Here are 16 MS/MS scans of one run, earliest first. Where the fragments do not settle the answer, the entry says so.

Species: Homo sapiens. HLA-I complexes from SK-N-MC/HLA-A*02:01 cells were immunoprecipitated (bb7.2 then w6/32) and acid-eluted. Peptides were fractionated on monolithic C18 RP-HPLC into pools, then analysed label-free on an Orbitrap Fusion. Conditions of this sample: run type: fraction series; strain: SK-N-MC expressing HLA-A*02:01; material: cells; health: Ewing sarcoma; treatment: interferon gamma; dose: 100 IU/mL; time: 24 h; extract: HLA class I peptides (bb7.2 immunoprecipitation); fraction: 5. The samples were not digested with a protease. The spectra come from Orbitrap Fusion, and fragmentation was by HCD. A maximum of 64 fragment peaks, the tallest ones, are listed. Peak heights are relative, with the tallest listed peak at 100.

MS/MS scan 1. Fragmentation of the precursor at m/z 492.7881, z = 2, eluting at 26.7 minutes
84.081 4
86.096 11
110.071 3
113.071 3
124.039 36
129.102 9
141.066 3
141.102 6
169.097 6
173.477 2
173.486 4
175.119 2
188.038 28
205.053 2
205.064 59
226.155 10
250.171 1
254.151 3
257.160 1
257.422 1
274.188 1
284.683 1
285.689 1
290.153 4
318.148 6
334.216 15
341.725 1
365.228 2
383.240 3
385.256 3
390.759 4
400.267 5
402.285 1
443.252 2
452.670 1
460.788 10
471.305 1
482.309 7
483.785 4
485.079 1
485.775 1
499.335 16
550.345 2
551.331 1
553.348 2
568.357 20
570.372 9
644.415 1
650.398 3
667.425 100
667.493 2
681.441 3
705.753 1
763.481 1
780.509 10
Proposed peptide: GM[Oxidation]IPAPKRV
Certainty: secure, 99%
Annotated peaks: 84.081 (imm K-NH3), 86.096 (imm L/I), 141.066 (b2-CH4SO), 141.102 (int PA-CO), 169.097 (int PA), 205.064 (b2), 226.155 (int PK), 250.171 (y4 2+), 254.151 (b3-CH4SO), 257.160 (y2-NH3), 274.188 (y2), 285.689 (y5 2+), 290.153 (a3), 318.148 (b3), 334.216 (y6 2+), 385.256 (y3-NH3), 390.759 (y7 2+), 402.285 (y3), 460.788 (precursor-CH4SO 2+), 482.309 (y4-NH3), 483.785 (precursor-H2O 2+), 499.335 (y4), 550.345 (int PAPKR), 553.348 (y5-NH3), 570.372 (y5), 650.398 (y6-NH3), 667.425 (y6), 763.481 (y7-NH3), 780.509 (y7)

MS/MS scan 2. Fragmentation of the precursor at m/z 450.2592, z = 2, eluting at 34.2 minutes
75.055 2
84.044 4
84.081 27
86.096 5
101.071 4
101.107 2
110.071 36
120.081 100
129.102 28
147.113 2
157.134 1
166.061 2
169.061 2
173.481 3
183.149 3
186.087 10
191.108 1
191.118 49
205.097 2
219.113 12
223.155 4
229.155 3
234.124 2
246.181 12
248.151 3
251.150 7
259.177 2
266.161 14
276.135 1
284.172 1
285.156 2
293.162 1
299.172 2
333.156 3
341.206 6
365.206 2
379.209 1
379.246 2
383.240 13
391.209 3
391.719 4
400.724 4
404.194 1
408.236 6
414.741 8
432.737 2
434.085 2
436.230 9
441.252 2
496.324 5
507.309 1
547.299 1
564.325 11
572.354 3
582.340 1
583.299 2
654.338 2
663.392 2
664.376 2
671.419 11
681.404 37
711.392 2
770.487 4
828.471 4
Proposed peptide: AFGQLHKV
Certainty: probable, 95%
Annotated peaks: 84.044 (imm Q-NH3), 84.081 (imm K-NH3), 86.096 (imm L/I), 101.071 (imm Q), 101.107 (imm K), 110.071 (imm H), 120.081 (imm F), 186.087 (int GQ), 191.118 (a2), 205.097 (int FG), 219.113 (b2), 223.155 (int LH-CO), 229.155 (y2-NH3), 246.181 (y2), 251.150 (int LH), 266.161 (int HK), 276.135 (b3), 299.172 (int GQL), 333.156 (int FGQ), 341.206 (y6 2+), 379.209 (int QLH), 379.246 (int LHK), 383.240 (y3), 391.719 (b7 2+), 404.194 (b4), 414.741 (y7 2+), 436.230 (int GQLH), 441.252 (precursor-H2O 2+), 496.324 (y4), 654.338 (b6), 664.376 (y6-NH3), 681.404 (y6), 828.471 (y7)

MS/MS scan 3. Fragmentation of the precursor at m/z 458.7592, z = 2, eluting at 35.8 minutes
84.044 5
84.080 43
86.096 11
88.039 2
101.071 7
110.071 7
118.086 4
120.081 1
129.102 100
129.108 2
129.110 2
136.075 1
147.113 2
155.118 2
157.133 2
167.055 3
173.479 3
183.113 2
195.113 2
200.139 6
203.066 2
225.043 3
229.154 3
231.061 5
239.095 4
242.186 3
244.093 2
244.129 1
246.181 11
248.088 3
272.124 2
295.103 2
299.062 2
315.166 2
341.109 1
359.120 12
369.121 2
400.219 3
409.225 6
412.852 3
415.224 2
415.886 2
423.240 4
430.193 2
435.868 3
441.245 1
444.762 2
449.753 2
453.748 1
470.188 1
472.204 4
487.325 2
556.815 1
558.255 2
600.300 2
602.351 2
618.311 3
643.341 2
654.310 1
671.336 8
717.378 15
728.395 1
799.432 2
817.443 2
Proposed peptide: AKDDQLKV
Certainty: secure, 98%
Annotated peaks: 84.044 (imm Q-NH3), 84.080 (imm K-NH3), 86.096 (imm L/I), 88.039 (imm D), 101.071 (imm Q), 118.086 (y1), 183.113 (b2-NH3), 200.139 (b2), 229.154 (y2-NH3), 246.181 (y2), 315.166 (b3), 359.120 (int DDQ), 400.219 (b7 2+), 423.240 (y7 2+), 430.193 (b4), 449.753 (precursor-H2O 2+), 472.204 (int DDQL), 487.325 (y4), 558.255 (b5), 602.351 (y5), 643.341 (a6), 654.310 (b6-NH3), 671.336 (b6), 717.378 (y6), 799.432 (b7)

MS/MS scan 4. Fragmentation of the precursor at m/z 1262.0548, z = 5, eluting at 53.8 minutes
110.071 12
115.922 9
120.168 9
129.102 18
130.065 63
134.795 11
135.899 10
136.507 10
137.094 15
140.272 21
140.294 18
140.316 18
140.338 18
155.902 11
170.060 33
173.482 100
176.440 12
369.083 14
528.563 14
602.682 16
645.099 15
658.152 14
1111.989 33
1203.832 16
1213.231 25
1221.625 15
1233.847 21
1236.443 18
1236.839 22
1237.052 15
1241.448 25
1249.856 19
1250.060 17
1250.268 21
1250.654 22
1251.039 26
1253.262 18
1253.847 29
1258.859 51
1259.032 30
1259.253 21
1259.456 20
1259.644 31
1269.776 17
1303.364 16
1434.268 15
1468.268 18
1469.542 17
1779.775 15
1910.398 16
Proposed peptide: not identified

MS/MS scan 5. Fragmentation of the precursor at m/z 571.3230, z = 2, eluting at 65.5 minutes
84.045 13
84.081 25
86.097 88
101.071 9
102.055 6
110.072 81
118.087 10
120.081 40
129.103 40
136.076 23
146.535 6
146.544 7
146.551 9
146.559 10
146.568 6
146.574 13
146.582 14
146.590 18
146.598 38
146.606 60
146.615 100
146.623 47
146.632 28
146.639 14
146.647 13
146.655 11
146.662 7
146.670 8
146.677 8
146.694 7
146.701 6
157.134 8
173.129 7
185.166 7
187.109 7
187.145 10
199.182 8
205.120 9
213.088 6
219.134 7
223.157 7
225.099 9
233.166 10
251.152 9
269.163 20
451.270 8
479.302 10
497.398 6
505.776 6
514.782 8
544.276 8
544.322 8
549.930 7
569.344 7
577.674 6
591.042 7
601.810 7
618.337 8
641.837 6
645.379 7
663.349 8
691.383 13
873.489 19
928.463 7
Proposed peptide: LLSHPDPLHL
Certainty: favoured, 65%
Annotated peaks: 86.097 (imm L/I), 110.072 (imm H), 199.182 (a2), 251.152 (y2-H2O), 269.163 (y2), 451.270 (b4), 479.302 (y4), 505.776 (b9 2+), 514.782 (y9 2+), 663.349 (b6), 691.383 (y6), 873.489 (b8)

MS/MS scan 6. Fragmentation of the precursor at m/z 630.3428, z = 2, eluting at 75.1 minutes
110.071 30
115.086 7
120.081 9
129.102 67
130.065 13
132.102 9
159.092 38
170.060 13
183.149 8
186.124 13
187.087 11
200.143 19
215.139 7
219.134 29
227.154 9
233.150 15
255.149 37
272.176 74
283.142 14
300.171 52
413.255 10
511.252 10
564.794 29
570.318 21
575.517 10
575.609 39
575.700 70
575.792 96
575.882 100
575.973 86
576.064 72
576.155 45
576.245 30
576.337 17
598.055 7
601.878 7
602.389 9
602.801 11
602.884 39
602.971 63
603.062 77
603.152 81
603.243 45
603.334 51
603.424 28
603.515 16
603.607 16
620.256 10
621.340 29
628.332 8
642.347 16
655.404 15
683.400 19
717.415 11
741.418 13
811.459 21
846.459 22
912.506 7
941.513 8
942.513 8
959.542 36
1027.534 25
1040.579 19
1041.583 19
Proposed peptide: RLWNIQTDTL
Certainty: probable, 90%
Annotated peaks: 132.102 (y1), 159.092 (imm W), 215.139 (y2-H2O), 233.150 (y2), 564.794 (b9 2+), 570.318 (b4), 621.340 (precursor-H2O 2+), 655.404 (a5), 683.400 (b5), 811.459 (b6), 912.506 (b7), 1027.534 (b8)
Probable second peptide in the scan: WLIEDGKVVTV, 2+, precursor 629.86. Ions: 219.134 (y2), 300.171 (b2), 413.255 (b3), 602.389 (y6), 717.415 (y7), 846.459 (y8), 941.513 (b8), 959.542 (y9), 1040.579 (b9)

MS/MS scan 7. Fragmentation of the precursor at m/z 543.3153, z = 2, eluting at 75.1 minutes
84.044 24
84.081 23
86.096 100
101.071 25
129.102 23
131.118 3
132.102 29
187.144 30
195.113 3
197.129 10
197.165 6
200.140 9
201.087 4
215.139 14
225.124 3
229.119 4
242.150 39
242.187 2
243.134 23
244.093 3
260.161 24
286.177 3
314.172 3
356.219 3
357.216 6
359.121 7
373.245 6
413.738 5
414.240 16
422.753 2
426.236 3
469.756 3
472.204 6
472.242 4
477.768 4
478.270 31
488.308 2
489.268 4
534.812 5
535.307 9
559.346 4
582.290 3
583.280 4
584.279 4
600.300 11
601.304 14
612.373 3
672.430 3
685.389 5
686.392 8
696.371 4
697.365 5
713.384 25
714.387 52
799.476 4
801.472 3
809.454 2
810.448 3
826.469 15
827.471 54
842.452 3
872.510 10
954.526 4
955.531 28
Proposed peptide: KLDDQILQL
Certainty: secure, 98%
Annotated peaks: 84.044 (imm Q-NH3), 84.081 (imm K-NH3), 86.096 (imm L/I), 101.071 (imm Q), 132.102 (y1), 242.150 (y2-H2O), 242.187 (b2), 243.134 (y2-NH3), 260.161 (y2), 356.219 (y3-NH3), 357.216 (b3), 359.121 (int DDQ), 373.245 (y3), 413.738 (b7 2+), 472.204 (int LDDQ), 472.242 (b4), 477.768 (b8 2+), 582.290 (b5-H2O), 600.300 (b5), 685.389 (a6), 713.384 (b6), 826.469 (b7), 954.526 (b8)
Probable second peptide in the scan: TLAEIAKVEL, 2+, precursor 543.82. Ions: 215.139 (b2), 286.177 (b3), 488.308 (y4), 559.346 (y5), 672.430 (y6), 801.472 (y7), 872.510 (y8)

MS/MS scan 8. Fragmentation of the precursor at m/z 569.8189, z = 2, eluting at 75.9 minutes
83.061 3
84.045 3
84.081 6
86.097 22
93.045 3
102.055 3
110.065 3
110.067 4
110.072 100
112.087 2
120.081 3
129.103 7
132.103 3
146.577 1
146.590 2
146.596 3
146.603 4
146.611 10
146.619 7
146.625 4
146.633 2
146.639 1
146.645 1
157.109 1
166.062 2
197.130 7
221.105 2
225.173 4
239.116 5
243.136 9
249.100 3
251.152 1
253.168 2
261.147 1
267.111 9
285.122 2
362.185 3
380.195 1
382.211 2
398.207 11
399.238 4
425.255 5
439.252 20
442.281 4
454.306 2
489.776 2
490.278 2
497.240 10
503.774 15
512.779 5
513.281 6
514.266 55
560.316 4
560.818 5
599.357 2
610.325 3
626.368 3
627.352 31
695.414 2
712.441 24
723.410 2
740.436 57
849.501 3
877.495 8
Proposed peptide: no reliable match

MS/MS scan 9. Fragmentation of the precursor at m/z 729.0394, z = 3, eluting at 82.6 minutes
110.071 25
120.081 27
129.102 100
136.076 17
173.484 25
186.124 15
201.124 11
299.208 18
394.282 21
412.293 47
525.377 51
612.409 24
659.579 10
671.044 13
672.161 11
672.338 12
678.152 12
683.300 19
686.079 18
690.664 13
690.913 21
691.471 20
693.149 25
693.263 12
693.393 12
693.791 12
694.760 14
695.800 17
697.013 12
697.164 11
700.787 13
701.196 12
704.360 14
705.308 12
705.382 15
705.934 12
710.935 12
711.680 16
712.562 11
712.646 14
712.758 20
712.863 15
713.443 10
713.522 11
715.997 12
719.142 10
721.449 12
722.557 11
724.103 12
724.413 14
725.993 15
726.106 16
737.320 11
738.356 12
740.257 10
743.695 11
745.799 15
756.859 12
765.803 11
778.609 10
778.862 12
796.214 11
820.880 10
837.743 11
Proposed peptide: unknown

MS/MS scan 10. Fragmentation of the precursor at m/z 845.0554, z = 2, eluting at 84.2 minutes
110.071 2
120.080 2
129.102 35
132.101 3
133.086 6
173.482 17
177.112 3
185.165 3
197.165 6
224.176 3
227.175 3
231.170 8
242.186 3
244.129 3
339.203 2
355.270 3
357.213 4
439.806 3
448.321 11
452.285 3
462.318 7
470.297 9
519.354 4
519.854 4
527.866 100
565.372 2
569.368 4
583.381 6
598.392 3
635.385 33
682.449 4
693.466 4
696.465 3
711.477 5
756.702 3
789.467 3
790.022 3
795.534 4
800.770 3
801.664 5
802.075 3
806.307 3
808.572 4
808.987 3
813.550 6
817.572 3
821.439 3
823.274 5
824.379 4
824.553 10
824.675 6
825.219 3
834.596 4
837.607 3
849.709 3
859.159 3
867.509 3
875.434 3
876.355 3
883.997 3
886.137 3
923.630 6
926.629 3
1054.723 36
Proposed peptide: no peptide assigned

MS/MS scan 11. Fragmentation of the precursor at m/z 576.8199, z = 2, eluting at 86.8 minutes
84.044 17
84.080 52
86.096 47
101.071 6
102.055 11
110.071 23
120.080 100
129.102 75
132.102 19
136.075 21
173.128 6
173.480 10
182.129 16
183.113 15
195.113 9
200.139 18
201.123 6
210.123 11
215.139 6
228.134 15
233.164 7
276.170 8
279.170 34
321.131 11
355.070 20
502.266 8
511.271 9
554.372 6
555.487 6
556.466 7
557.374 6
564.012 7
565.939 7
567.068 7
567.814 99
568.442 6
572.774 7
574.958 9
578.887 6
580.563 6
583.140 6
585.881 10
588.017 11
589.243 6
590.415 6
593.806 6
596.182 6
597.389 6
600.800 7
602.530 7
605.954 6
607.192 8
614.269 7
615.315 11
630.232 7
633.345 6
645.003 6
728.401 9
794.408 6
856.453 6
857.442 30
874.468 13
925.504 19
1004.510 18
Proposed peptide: QVFKELEFL
Certainty: favoured, 70%
Annotated peaks: 84.044 (imm E-H2O), 84.080 (imm K-NH3), 86.096 (imm L/I), 101.071 (a1), 102.055 (imm E), 120.080 (imm F), 132.102 (y1), 200.139 (a2), 210.123 (b2-H2O), 228.134 (b2), 276.170 (int FK), 279.170 (y2), 502.266 (b8-H2O 2+), 511.271 (b8 2+), 567.814 (precursor-H2O 2+), 615.315 (b5-NH3), 728.401 (b6-NH3), 856.453 (b7-H2O), 857.442 (b7-NH3), 874.468 (b7), 925.504 (y7), 1004.510 (b8-NH3)

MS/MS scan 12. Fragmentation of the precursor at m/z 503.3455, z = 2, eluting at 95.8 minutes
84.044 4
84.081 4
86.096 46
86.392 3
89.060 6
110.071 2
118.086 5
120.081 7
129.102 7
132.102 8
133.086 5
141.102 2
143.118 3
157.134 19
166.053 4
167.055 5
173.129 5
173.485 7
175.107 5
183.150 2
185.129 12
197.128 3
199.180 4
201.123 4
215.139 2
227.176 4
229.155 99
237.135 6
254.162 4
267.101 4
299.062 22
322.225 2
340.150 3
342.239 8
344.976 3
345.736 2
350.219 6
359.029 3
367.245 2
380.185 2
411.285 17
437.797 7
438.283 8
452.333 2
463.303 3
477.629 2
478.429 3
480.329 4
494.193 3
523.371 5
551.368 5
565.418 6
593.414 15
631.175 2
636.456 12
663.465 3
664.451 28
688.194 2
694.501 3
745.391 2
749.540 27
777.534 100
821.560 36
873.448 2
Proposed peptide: ALPRLLLPL
Certainty: probable, 90%
Annotated peaks: 86.096 (imm L/I), 132.102 (y1), 157.134 (a2), 185.129 (b2), 199.180 (int LL-CO), 227.176 (int LL), 229.155 (y2), 254.162 (int PR), 342.239 (y3), 367.245 (int LPR), 411.285 (y7 2+), 437.797 (b8 2+), 438.283 (b4), 480.329 (int LPRL), 523.371 (a5), 551.368 (b5), 593.414 (int PRLLL), 636.456 (a6), 664.451 (b6), 749.540 (a7), 777.534 (b7), 821.560 (y7)

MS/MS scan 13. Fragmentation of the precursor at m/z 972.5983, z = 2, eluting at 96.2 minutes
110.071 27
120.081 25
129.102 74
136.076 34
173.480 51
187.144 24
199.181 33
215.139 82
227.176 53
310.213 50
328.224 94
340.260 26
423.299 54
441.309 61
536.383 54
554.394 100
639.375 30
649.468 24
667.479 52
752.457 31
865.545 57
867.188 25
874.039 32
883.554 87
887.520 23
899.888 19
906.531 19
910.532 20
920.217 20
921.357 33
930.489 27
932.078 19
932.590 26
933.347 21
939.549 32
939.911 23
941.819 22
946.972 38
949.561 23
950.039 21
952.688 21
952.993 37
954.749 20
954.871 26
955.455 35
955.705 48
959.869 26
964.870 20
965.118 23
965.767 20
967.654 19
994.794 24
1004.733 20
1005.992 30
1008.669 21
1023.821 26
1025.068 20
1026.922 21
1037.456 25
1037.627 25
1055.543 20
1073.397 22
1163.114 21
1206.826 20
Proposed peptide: no peptide assigned

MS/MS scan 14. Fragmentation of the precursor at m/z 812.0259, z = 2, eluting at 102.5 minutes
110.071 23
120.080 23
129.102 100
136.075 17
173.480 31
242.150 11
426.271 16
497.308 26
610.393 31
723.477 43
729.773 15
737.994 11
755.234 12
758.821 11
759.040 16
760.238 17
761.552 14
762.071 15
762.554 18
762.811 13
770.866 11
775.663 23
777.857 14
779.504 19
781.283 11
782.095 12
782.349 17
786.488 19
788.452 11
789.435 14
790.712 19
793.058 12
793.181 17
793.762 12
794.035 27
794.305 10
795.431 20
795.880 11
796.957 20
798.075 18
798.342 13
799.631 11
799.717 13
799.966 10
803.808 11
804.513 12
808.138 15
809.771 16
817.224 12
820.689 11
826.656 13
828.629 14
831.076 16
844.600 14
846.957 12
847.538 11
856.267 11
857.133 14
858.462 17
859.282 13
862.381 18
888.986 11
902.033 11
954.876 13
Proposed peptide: unassigned

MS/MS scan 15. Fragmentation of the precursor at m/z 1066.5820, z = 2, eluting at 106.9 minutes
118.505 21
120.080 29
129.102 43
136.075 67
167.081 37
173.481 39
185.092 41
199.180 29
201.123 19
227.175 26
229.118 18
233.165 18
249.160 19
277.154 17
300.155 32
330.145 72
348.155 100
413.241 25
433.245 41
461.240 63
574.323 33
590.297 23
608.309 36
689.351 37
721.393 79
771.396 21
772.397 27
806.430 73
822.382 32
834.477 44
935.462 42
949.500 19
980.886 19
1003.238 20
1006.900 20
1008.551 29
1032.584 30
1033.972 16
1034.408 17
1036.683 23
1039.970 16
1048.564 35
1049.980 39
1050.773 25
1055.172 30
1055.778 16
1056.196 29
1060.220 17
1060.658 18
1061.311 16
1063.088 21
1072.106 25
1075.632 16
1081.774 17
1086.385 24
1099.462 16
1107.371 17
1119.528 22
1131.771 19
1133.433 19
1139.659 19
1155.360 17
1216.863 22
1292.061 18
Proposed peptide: no confident match

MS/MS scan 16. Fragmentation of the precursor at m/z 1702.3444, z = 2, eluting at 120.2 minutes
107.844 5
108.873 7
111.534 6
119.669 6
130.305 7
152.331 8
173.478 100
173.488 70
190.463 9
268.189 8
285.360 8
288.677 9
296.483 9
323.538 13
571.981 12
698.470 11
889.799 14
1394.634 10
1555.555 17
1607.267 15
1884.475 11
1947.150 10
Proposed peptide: none found